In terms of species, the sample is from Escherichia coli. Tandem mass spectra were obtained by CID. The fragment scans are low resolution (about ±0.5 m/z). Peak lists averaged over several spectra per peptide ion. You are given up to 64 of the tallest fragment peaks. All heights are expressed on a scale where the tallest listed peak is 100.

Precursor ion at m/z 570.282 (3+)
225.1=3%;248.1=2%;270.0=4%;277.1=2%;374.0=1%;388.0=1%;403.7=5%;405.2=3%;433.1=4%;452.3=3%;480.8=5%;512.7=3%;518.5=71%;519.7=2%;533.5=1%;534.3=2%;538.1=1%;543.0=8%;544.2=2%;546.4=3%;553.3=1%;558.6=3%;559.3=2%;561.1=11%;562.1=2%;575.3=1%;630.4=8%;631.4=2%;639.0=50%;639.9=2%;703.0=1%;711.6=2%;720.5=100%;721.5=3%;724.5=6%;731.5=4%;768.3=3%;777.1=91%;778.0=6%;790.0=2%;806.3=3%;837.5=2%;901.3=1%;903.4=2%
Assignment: GVIYQGREPNM[Oxidation]AETK
Confidence: confident, 99%
Lower-ranked matches: none found
Explained intensity: 81%
Protein: NADP-dependent malic enzyme (maeB, P76558)
Location: 223-237
Organism: Escherichia coli
Order taken from the database: G1-V2, R7-E8, P9-E13, T14-K15
Interpreted peaks: 806.3 (y7), 403.7 (y7^2), 546.4 (y9^2 +RE), 639.0 (y11^2 +QG), 720.5 (y12^2 +Y), 777.1 (y13^2 +I), 518.5 (y13^3), 270.0 (b3 +GVI), 433.1 (b4 +Y), 561.1 (b5 +Q), 903.4 (b8 +GRE), 452.3 (b8^2), 731.5 (b13^2), 562.1 (b5 13C)